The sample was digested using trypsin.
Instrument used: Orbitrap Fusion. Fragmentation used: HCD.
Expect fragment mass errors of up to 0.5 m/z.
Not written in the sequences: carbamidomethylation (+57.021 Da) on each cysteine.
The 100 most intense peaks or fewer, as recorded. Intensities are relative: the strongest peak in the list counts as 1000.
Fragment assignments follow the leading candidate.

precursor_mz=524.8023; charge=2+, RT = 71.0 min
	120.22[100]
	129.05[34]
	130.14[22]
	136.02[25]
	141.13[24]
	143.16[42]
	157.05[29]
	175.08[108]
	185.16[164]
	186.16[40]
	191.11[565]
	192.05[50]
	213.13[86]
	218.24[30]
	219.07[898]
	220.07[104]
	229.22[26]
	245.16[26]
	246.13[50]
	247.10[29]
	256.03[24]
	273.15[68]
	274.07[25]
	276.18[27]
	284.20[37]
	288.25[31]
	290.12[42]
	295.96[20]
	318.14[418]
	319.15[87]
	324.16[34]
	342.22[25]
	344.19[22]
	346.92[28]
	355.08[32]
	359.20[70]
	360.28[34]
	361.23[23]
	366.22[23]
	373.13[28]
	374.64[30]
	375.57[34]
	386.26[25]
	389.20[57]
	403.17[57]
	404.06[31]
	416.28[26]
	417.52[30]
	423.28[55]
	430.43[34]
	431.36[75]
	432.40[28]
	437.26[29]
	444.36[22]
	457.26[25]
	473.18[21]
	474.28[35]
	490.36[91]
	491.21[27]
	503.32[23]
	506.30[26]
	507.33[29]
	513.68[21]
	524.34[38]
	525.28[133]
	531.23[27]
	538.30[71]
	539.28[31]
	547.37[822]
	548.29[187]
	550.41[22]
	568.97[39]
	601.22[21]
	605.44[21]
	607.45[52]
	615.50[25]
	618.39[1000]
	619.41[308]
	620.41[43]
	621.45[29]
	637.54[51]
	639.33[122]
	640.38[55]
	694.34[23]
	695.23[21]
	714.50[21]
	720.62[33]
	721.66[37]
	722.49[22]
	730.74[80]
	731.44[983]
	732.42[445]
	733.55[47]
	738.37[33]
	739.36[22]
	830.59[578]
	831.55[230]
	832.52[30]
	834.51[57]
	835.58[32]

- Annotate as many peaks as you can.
  y1 +R = 175.08, y2 +A = 246.13, y3 +L = 359.20, y4 +M = 490.36, y5 +G = 547.37, y6 +A = 618.39, y7 +L = 731.44, y8 +V = 830.59, b2 +AF = 219.07, b3 +V = 318.14, b4 +L = 431.36, a2 = 191.11, imm(F) = 120.22, b4 isotope = 432.40, y4 isotope = 491.21, y5 isotope = 548.29, y6 isotope = 619.41, y7 isotope = 732.42, y8 isotope = 831.55

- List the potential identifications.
  AFVLAGMLAR
Est. probability: 99%